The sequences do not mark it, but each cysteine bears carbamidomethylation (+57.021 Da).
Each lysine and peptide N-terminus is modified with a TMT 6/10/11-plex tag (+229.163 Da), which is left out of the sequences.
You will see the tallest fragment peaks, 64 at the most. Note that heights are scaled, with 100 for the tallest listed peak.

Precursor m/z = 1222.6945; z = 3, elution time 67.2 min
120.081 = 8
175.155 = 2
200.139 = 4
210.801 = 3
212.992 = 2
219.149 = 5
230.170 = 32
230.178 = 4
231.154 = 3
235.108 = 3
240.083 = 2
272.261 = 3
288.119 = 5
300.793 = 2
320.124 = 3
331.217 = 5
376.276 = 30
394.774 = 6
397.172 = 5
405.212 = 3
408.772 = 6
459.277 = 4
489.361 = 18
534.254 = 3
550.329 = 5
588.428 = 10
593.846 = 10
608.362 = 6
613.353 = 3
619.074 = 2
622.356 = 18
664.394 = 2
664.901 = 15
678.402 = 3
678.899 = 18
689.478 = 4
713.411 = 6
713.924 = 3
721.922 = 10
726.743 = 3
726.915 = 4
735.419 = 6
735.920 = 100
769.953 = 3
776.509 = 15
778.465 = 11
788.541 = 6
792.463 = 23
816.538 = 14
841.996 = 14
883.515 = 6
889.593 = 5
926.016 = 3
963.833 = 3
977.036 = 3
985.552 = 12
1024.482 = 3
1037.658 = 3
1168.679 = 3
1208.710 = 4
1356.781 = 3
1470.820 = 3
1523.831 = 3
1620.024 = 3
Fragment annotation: {"y1+": 376.28, "y2+": 489.36, "y3+": 588.43, "y4+": 689.48, "y5+": 776.51, "y6+": 889.59, "y9+": 1208.71, "b1+": 331.22, "b2+": 459.28, "b3+": 816.54, "b3++": 408.77, "b6++": 550.33, "b7++": 593.85, "b8++": 622.36, "b9+": 1356.78, "b9++": 678.90, "b10+": 1470.82, "b10++": 735.92, "b11++": 792.46, "b12++": 842.00, "b15++": 985.55, "b7-H2O+": 1168.68, "b8-H2O++": 613.35, "b10-H2O++": 726.92, "b13-H2O++": 883.52, "b15-NH3++": 977.04, "a3+": 788.54, "int TAD": 288.12, "int GDF": 320.12, "F immonium": 120.08, "tag ion": 230.17}
Suggested sequence: TQKPGESGINIVTADFVELGDFISTVIK (confidence 99%)
Theoretical neutral mass: 3665.0536 Da | Cleavages seen: 18 of 27 | Protein's organism: Rattus norvegicus | Observed mass: 3665.062 Da | Stretches of unproven order: P4-E6, T13-D15, F16-L19, G20-F22

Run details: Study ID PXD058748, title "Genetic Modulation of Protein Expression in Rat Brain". The sample is from Rattus norvegicus. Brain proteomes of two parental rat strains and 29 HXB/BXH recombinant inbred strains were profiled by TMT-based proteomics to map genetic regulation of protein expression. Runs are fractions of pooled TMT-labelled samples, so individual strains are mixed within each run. The sample: material: whole brain. The protein sample was treated with trypsin for digestion. The peptide ions were fragmented by HCD; the mass spectrometer was Orbitrap Fusion.